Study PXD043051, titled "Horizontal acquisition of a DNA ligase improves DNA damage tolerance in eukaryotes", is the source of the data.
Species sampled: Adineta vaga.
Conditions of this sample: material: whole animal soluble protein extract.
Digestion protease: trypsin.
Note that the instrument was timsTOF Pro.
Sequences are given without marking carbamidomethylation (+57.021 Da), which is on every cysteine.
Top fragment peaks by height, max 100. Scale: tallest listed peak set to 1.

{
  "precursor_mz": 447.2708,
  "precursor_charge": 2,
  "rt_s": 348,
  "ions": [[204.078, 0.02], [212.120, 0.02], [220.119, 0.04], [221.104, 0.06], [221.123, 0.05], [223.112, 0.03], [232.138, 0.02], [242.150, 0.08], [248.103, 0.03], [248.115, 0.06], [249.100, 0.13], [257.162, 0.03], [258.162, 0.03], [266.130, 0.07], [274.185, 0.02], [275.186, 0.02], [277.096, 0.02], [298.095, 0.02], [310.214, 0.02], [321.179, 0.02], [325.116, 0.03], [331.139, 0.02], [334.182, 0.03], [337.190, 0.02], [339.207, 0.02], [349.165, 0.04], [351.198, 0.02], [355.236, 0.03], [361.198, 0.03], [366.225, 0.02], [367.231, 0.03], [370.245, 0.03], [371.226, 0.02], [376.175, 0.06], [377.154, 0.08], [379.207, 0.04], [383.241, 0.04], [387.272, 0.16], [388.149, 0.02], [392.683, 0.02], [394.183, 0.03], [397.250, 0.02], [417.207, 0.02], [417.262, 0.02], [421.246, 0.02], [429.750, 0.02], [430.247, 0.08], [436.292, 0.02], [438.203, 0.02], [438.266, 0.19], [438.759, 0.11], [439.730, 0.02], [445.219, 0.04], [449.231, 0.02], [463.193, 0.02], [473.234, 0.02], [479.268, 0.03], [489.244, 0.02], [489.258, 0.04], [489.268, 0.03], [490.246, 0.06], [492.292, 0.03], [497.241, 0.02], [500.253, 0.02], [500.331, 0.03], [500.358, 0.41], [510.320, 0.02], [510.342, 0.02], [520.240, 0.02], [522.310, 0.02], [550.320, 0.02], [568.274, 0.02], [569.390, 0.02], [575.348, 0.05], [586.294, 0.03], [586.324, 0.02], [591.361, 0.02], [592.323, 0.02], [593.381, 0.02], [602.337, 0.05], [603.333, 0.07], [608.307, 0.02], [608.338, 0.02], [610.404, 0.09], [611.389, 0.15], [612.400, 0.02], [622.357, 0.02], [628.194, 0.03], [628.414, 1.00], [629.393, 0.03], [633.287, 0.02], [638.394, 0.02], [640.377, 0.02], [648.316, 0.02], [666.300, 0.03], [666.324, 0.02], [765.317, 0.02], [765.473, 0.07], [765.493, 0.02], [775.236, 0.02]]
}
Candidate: QHQIIVR (50%); alternatively QHQLIVR (50%)
Precursor neutral mass: 892.527 Da
Peak assignments (best match): 242.150 -> QI internal; 248.115 -> b2-H2O; 249.100 -> b2-NH3; 257.162 -> y2-NH3; 274.185 -> y2; 355.236 -> QII internal; 370.245 -> y3-NH3; 376.175 -> b3-H2O; 377.154 -> b3-NH3; 379.207 -> HQI internal; 383.241 -> y6++; 387.272 -> y3; 394.183 -> b3; 438.266 -> precursor-H2O++; 438.759 -> precursor-NH3++; 489.258 -> b4-H2O; 490.246 -> b4-NH3; 492.292 -> HQII internal; 500.358 -> y4; 602.337 -> b5-H2O; 611.389 -> y5-NH3; 628.414 -> y5; 765.473 -> y6